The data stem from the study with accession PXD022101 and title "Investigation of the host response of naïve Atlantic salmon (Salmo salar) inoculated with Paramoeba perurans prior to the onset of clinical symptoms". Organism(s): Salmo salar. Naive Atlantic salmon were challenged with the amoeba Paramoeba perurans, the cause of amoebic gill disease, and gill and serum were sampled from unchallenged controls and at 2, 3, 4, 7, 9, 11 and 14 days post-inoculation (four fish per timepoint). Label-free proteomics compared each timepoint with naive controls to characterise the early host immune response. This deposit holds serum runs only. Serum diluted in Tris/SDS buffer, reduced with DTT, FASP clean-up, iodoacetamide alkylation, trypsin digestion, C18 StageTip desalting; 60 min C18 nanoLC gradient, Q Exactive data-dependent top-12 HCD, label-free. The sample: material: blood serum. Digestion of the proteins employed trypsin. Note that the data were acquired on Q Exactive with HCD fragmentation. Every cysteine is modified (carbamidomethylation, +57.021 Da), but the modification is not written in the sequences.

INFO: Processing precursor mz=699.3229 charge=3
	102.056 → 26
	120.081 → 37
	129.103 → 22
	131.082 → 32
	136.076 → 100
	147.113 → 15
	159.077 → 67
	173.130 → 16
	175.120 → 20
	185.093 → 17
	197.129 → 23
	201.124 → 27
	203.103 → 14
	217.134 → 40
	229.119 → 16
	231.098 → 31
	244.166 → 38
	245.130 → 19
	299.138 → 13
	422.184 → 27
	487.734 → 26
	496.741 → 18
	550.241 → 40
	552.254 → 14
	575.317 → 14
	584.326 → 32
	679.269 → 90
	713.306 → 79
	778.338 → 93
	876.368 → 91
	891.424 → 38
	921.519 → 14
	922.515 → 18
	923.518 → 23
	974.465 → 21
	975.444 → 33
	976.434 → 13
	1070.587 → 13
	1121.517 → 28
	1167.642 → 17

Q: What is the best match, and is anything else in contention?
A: RDYEDVITEVYYQCSR
ID confidence: 90%

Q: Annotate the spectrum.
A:
ion	m/z
y1	175.120
y3	422.184
y4	550.241
y5	713.306
y6	876.368
y7	975.444
b5	679.269
b6	778.338
b7	891.424
b8++	496.741
b9	1121.517
b8-H2O	974.465
b8-H2O++	487.734
b9-H2O++	552.254
int. EV-CO	201.124
int. TE-CO	203.103
int. EV	229.119
int. TE	231.098
imm. E	102.056
imm. Y	136.076

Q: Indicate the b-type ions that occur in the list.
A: b5, b6, b7, b8 and b9.